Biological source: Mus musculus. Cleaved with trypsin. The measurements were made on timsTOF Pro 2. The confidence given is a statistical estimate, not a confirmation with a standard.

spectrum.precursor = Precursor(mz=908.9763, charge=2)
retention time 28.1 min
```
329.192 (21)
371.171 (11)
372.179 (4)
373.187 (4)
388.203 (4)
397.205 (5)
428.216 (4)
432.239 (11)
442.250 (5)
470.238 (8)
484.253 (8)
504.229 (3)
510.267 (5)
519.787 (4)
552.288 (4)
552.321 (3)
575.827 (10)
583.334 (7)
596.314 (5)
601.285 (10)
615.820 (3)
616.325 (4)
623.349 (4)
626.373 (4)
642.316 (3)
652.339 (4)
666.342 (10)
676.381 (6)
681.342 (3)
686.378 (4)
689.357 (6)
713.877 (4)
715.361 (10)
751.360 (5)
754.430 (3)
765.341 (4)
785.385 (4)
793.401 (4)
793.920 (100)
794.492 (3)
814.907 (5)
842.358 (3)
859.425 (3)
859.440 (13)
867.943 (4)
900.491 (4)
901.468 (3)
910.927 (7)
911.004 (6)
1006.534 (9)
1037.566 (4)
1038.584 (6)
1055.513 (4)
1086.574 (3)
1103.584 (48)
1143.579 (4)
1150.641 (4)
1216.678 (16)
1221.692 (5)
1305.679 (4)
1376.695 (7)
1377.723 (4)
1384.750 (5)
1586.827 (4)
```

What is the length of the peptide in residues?
It contains 16 residues.

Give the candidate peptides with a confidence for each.
VMPIC[Carbamidomethyl]LPSKDYIAPGR (99%)

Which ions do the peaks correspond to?
329.192  y3+
428.216  PSKD internal
552.288  y10++
601.285  b5+
676.381  y6+
793.401  b14++
793.920  y14++
859.440  y15++
1006.534  y9+
1086.574  y10-NH3+
1103.584  y10+
1216.678  y11+
1376.695  y12+
1586.827  y14+

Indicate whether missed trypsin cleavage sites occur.
1: after K9.

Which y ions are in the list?
y3, y6, y9, y10, y11, y12, y14 and y15.

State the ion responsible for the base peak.
m/z 793.920 corresponds to y14++, i.e. the last 14 residues (PICLPSKDYIAPGR), charge 2+.

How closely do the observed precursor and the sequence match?
The calculated m/z is 908.9761, so the error is +0.3 ppm.